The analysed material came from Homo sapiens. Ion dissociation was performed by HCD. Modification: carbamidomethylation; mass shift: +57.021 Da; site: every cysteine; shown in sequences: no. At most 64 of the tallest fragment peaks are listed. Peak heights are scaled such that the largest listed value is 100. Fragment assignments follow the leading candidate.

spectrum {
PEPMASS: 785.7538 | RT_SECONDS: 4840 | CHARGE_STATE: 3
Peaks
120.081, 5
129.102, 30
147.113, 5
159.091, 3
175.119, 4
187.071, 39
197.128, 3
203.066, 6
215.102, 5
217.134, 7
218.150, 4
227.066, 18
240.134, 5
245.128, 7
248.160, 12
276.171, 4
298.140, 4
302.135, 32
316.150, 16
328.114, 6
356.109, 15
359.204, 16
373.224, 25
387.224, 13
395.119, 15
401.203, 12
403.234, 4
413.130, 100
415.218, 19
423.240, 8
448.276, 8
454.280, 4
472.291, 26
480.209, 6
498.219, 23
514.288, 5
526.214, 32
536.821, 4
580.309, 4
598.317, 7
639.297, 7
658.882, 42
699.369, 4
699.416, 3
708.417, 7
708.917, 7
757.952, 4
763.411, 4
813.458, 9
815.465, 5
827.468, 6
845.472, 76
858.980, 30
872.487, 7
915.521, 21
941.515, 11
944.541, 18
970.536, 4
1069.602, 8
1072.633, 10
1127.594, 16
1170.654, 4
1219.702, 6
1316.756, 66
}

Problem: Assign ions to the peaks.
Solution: 120.081: Imm-F; 129.102: y1-H2O; 147.113: y1; 187.071: internal EG; 197.128: internal VP; 203.066: internal SD; 215.102: internal DV; 217.134: internal PF-CO; 227.066: b2; 245.128: internal PF; 248.160: y2; 276.171: internal FK; 298.140: internal LSD-H2O; 302.135: internal SDV; 316.150: internal LSD; 328.114: a3; 356.109: b3; 373.224: internal PFK; 395.119: b4-H2O; 401.203: internal SDVV; 413.130: b4; 415.218: internal LSDV; 423.240: y8++; 448.276: y4; 472.291: internal VPFK; 498.219: a5; 526.214: b5; 536.821: y10++; 598.317: internal PGKDTV; 639.297: b6; 658.882: y12++; 699.416: y13-H2O++; 708.417: y13++; 708.917: y13++ M+1; 757.952: y14++; 815.465: y15++; 827.468: y8-H2O; 845.472: y8; 858.980: y16++; 915.521: y17++; 944.541: y9; 1072.633: y10; 1219.702: y11; 1316.756: y12

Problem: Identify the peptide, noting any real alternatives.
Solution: (pyro)-QDEGLLSDVVPFKVPGKDTVTK, probability 99%

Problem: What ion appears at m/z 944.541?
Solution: That's y9 at m/z 944.541, in other words the last 9 residues (VPGKDTVTK), charge 1+.

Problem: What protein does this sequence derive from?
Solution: Trifunctional enzyme subunit beta, mitochondrial (HADHB, P55084), residues 256 to 277.

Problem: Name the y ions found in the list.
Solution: y1, y2, y4, y8, y9, y10, y11, y12, y13, y14, y15, y16 and y17.